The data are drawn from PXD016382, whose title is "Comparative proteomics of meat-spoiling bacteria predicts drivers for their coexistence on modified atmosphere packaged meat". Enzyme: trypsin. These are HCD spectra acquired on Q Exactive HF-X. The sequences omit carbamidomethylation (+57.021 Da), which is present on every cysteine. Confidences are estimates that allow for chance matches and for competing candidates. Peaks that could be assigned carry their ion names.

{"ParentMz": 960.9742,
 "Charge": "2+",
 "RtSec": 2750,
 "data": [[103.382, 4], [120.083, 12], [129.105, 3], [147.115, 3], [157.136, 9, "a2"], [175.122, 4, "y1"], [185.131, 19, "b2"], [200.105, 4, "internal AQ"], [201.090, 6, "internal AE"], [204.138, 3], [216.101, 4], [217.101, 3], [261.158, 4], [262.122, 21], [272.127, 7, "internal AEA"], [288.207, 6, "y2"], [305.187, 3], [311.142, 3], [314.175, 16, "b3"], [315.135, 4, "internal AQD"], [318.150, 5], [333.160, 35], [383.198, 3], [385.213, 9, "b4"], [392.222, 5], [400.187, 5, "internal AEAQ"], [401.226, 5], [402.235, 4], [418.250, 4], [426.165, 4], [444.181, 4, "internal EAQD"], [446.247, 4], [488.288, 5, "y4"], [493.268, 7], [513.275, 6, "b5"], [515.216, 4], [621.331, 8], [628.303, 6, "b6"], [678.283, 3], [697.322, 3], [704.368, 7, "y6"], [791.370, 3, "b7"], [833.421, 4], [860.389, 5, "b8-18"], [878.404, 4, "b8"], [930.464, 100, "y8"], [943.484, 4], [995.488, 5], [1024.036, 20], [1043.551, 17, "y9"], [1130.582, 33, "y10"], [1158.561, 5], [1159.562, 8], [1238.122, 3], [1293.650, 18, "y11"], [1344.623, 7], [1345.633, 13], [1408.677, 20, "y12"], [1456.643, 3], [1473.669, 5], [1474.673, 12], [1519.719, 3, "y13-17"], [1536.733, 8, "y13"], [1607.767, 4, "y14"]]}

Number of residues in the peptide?
The peptide has 17 residues.

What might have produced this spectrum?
{"IAEAQDYSLPESEAELR": "99%"}